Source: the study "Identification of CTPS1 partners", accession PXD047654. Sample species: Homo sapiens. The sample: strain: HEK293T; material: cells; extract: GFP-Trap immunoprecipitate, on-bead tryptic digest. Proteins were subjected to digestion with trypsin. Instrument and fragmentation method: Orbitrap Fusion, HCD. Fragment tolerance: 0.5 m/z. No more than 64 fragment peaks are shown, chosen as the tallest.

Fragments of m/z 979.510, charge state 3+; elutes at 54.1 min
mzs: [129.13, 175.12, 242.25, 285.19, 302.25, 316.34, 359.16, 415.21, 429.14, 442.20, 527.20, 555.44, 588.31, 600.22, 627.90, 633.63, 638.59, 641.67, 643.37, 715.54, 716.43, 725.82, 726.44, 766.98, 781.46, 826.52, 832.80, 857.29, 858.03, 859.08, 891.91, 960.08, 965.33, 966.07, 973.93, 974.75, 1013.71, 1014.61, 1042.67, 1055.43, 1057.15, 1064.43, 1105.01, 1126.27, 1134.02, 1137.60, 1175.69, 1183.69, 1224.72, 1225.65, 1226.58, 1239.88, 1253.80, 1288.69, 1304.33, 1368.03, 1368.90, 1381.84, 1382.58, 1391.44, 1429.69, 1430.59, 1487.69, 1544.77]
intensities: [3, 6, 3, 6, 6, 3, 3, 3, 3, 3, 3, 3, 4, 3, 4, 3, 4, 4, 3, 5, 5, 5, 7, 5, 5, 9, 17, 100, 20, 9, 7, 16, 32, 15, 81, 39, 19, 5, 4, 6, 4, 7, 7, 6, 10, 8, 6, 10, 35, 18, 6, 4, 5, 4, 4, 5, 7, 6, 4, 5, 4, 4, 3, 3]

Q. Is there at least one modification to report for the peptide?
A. No modification to report.

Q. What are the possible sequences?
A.
- ALGAEIVRTPTNARFDSPESHVGVAWR: secure

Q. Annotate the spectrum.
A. y1 = 175.12, b3 = 242.25, y3-17 = 415.21, b5 = 442.20, y5 = 588.31, y22-18^3+ = 826.52, y22^3+ = 832.80, b16^2+ or y15^2+ = 857.29, y17^2+ = 965.33, parent-18^3+ = 973.93, y18^2+ or b19^2+ = 1013.71, b20^2+ = 1057.15, y20-17^2+ = 1134.02, y10 = 1137.60, y11 = 1224.72, y11 isotope = 1225.65, b25^2+ = 1288.69, b26^2+ = 1381.84

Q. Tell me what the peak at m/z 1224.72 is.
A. m/z 1224.72 is assigned as y11, that is, the last 11 residues (SPESHVGVAWR), charge 1+.

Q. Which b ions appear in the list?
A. b3, b5, b20, b25 and b26.

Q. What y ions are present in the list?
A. y1, y5, y10, y11, y17 and y22.